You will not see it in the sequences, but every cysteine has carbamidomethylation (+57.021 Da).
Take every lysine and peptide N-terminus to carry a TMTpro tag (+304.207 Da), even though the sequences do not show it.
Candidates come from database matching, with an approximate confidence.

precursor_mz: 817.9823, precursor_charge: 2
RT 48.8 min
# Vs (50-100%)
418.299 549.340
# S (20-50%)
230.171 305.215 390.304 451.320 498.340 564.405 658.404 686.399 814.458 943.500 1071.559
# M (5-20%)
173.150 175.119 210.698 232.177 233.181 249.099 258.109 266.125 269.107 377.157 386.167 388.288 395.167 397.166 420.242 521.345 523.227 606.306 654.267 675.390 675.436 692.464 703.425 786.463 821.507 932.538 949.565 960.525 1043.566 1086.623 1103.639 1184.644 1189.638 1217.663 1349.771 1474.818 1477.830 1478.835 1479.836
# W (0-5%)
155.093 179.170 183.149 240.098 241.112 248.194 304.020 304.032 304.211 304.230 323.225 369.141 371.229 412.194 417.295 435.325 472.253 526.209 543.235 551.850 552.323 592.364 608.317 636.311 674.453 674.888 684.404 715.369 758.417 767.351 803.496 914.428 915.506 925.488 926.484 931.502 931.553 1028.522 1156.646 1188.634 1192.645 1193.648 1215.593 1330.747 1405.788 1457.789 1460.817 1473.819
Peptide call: LMHQEQLK, very high
Modifications: only the fixed ones
Calculated monoisotopic mass: 1633.9471 Da
Error: +1.8 ppm
Matched intensity: 64%
Bonds covered: 7 of 7
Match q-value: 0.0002
Source protein: 3-hydroxyanthranilate 3,4-dioxygenase (Haao, A0ABK0LQ17)
Residues: 26-33
Precursor neutral mass: 1633.950 Da
Residues whose order the peaks leave open: none
Explained peaks: 418.30 b1, 549.34 b2, 451.32 y1, 390.30 a1, 305.22 whole tag, 686.40 b3, 658.40 a3, 814.46 b4, 943.50 b5, 564.41 y2, 1071.56 b6, 821.51 y4, 269.11 int(MH), 692.46 y3, 949.57 y5, 266.13 int(HQ), 1086.62 y6, 521.35 a2, 1184.64 b7, 786.46 a4, 523.23 int(HQEQ), 932.54 y5-17, 675.44 y3-17, 397.17 int(MHQ), 377.16 int(HQE-18), 1043.57 a6, 386.17 int(QEQ), 1217.66 y7, 395.17 int(HQE), 258.11 int(QE), 803.50 y4-18, 915.51 a5, 526.21 int(MHQE), 1156.65 a7, 472.25 b5^2+, 241.11 int(MH-28), 674.45 y3-18, 931.55 y5-18, 926.48 b5-18 isotope, 240.10 int(QE-18), 925.49 b5-18

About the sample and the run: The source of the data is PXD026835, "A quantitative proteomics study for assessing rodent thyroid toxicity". The material is from Rattus norvegicus. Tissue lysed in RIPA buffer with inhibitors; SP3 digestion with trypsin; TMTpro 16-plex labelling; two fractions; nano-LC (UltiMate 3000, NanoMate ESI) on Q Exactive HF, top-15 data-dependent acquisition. The sample: strain: Wistar (RjHan:WI), male; material: liver; fraction: 1. Cleavage enzyme: trypsin. Instrument and fragmentation method: Q Exactive HF, HCD.